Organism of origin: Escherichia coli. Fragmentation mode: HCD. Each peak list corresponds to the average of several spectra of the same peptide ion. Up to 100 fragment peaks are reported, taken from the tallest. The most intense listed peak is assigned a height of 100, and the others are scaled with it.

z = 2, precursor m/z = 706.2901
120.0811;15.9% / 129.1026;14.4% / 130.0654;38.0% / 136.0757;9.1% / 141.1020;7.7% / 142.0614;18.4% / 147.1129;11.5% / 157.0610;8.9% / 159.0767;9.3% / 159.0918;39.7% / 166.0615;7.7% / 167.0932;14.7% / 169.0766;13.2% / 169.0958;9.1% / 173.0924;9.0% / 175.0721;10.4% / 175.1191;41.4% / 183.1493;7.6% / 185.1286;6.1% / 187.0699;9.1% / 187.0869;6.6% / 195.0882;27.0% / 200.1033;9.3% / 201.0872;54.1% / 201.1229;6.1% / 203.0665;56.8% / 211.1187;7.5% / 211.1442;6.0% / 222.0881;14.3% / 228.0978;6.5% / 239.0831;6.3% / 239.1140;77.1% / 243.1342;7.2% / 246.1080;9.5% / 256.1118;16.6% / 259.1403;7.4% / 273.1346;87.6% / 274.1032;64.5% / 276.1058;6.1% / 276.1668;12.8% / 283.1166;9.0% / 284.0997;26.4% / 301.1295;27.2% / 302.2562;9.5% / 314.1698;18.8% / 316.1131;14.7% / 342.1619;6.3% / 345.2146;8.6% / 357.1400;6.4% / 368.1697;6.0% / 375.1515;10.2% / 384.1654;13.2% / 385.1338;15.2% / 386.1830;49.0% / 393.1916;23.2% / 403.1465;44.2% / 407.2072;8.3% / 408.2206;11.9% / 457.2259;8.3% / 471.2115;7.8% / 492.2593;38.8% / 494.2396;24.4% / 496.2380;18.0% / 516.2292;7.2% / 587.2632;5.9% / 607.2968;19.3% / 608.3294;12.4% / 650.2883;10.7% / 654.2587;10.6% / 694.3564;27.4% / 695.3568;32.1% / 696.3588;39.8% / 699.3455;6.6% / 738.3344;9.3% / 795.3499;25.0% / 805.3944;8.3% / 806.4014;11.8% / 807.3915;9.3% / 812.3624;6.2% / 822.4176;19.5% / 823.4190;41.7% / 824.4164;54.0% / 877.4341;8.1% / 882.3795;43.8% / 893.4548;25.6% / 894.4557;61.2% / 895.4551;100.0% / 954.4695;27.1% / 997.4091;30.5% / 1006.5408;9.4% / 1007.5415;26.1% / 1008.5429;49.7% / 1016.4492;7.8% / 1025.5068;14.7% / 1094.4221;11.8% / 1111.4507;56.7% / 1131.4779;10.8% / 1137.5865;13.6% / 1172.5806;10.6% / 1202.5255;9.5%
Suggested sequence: NWNDSGMDVSMR
Probability: 0.99
Runners-up: none found
Elemental formula: C56H86N18O21S2
Matched intensity: 23%
Fragment annotation: imm. W 159.0918, y1 175.1191, a2 273.1346, int(SGM) 276.1058, b2-H2O 283.1166, b2-NH3 284.0997, b2 301.1295, y3 393.1916, y4 492.2593, y6 738.3344, y7 795.3499, y8 882.3795, y9 997.4091, y10-NH3 1094.4221, y10 1111.4507